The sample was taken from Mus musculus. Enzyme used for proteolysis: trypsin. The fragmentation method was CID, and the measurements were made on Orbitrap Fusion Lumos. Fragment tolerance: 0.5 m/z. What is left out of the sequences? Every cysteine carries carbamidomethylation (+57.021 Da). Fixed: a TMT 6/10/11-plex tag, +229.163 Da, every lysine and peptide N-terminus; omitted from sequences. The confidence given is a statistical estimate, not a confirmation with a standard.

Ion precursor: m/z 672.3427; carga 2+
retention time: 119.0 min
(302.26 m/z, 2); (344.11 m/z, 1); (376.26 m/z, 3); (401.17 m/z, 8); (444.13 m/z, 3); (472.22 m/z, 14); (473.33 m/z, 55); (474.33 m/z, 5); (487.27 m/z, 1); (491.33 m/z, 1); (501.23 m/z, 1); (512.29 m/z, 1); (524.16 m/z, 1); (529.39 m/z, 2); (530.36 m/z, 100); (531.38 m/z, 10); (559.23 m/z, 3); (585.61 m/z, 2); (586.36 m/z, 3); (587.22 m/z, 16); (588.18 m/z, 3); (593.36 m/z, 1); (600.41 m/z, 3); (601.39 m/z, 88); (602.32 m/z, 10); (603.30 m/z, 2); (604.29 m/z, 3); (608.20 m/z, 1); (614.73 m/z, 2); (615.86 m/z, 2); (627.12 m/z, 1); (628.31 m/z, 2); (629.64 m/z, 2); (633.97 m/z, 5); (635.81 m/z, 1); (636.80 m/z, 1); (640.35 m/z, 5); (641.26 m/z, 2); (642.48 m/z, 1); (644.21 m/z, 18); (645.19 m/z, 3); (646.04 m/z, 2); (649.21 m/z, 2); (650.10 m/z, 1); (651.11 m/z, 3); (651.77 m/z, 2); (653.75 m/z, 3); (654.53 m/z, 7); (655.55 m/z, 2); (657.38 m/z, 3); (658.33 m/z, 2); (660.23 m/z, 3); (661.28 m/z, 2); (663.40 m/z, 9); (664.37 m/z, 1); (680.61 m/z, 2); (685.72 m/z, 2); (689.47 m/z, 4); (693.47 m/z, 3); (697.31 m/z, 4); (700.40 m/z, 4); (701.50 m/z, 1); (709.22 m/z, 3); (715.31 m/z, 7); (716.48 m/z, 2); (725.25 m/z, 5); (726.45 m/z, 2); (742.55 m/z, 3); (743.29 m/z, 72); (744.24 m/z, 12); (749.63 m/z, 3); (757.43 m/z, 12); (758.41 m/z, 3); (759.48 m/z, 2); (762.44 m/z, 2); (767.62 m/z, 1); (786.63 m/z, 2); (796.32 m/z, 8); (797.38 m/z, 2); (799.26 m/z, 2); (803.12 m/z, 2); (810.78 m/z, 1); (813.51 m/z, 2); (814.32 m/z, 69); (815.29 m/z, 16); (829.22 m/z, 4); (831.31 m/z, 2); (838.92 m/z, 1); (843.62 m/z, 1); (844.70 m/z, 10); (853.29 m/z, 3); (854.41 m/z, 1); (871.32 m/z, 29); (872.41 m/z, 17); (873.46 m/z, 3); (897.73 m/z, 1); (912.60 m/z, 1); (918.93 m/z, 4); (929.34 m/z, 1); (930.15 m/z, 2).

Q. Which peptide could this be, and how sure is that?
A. NENGIDAEPR
Estimated probability: 95%

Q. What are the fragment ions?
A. 401.17 y3, 472.22 y4, 473.33 b2, 474.33 b2 iso1, 559.23 a3, 587.22 b3 or y5, 644.21 b4, 645.19 b4 iso1, 663.40 parent-18^2, 700.40 y6, 701.50 y6 iso1, 757.43 y7 or b5, 853.29 y8-18, 871.32 y8

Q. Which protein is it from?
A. Transmembrane protein 237 (Tmem237, Q3V0J1), residues 132 to 141.

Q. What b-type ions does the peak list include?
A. b2 and b4.

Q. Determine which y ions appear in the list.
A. y3, y4, y6 and y8.

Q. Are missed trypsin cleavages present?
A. There are none.